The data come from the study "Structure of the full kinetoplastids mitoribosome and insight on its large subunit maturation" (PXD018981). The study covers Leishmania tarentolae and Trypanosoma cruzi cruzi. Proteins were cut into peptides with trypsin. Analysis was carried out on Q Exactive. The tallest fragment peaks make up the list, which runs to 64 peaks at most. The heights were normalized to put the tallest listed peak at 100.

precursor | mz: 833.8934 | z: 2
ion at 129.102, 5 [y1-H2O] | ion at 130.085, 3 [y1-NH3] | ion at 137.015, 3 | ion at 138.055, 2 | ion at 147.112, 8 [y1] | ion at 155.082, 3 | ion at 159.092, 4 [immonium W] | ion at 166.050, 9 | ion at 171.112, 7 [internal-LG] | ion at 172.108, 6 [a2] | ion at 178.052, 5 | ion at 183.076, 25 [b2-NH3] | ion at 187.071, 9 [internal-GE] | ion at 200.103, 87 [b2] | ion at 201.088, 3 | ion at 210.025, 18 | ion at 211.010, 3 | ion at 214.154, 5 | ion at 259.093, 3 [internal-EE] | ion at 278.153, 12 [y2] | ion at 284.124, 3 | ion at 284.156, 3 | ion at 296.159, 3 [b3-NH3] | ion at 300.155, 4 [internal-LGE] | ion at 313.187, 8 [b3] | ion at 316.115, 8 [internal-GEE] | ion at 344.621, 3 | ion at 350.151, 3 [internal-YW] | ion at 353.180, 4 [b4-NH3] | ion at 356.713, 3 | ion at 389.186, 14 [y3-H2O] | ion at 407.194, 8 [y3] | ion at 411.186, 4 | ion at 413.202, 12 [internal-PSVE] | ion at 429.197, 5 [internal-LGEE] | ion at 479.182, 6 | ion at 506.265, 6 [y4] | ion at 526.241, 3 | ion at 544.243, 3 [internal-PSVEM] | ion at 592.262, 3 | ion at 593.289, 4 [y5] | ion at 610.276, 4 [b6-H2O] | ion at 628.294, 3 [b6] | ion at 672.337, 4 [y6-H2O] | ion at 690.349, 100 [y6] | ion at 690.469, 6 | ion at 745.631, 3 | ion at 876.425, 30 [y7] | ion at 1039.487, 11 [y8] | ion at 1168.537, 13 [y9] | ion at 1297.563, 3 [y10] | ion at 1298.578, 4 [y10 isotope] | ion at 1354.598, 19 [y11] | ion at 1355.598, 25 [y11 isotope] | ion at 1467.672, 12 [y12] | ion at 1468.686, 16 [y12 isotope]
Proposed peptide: AQLGEEYWPSVEMK
Match probability: 0.99
Mods: none | Calculated monoisotopic mass: 1665.7709 Da | Precursor mass error: +0.8 ppm | Neutral mass: 1665.772 Da | Stretches of unproven order: A1-Q2